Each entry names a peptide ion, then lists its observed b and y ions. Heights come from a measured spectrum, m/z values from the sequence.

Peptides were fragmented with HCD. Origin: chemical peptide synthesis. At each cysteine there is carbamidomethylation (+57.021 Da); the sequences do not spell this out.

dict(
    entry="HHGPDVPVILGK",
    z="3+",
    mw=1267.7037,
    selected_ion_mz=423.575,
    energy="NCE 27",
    mz=[147.113, 204.134, 272.617, 275.125, 313.715, 317.218, 322.151, 332.147, 363.250, 370.677, 420.212, 430.302, 529.371, 544.226, 626.424, 643.295, 725.492, 839.416, 840.519],
    intensity=[30, 120, 730, 220, 1000, 200, 180, 80, 10, 110, 20, 330, 220, 610, 870, 480, 20, 20, 10],
    ion=["y(1)", "y(2)", "b(5)^2+", "b(2)", "y(6)^2+", "y(3)", "b(6)^2+", "b(3)", "y(7)^2+", "b(7)^2+", "b(8)^2+", "y(4)", "y(5)", "b(5)", "y(6)", "b(6)", "y(7)", "b(8)", "y(8)"]
)

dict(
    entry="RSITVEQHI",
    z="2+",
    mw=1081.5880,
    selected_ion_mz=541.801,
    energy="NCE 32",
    mz=[269.161, 343.695, 357.224, 397.219, 458.272, 476.254, 526.262, 557.341, 686.383, 726.378, 814.442, 926.494, 951.501],
    intensity=[380, 40, 20, 30, 40, 310, 20, 140, 460, 10, 1000, 10, 40],
    ion=["y(2)", "b(6)^2+", "b(3)", "y(3)", "b(4)", "b(8)^2+", "y(4)", "b(5)", "b(6)", "y(6)", "b(7)", "y(8)", "b(8)"]
)

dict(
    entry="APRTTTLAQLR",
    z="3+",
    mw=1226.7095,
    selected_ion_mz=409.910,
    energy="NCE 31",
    mz=[175.119, 244.153, 264.150, 288.203, 416.262, 426.246, 452.267, 487.299, 527.294, 530.317, 578.844, 600.383, 628.341, 701.430, 741.425, 812.462],
    intensity=[250, 30, 20, 170, 360, 20, 20, 1000, 110, 60, 170, 270, 360, 30, 110, 10],
    ion=["y(1)", "y(4)^2+", "b(5)^2+", "y(2)", "y(3)", "b(4)", "y(8)^2+", "y(4)", "b(5)", "y(9)^2+", "y(10)^2+", "y(5)", "b(6)", "y(6)", "b(7)", "b(8)"]
)